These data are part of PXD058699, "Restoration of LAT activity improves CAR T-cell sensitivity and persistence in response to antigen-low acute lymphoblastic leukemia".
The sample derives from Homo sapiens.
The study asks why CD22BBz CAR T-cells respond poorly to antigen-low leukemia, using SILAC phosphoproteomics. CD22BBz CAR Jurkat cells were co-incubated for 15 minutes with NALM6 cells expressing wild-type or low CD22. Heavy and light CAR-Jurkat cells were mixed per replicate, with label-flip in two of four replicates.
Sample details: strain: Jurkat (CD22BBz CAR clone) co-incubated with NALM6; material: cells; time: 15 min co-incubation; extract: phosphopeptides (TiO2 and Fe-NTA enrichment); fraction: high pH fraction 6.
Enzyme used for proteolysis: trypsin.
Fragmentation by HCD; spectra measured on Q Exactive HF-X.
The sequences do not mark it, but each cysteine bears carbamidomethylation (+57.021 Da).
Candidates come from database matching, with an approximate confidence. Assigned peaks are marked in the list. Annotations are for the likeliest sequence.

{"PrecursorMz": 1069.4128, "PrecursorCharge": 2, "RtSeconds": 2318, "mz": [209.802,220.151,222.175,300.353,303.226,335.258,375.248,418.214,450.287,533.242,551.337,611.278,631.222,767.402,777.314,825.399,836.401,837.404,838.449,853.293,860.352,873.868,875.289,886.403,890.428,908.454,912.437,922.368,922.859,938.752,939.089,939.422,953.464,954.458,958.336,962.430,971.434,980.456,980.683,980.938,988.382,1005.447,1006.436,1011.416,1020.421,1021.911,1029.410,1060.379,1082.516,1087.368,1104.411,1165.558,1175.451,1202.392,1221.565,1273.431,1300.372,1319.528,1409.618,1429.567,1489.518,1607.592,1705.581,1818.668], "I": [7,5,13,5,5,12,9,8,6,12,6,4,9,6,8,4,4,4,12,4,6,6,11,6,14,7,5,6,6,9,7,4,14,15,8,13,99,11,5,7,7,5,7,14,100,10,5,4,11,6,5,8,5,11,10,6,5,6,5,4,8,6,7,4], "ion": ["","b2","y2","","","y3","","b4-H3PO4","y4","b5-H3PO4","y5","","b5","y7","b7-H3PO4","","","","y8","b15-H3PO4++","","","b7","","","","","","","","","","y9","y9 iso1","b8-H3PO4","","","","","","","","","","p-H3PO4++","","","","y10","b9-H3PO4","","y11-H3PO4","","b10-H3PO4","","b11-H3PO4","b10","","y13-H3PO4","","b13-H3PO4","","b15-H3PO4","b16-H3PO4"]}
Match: GR(+6)ES(ph)DEDT(ph)EDASETDLAK(+4), 0.99
Molecular formula: C70[13C]6H120[2H]4N22O45P2; Monoisotopic mass: 2136.8019 Da; Precursor mass error: +4.3 ppm; Intensity explained: 48%; Bonds covered: 11 of 17; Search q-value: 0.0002; Protein match: Sin3 histone deacetylase corepressor complex component SDS3 (SUDS3, Q9H7L9); Taxon: Homo sapiens; Measured neutral mass: 2136.811 Da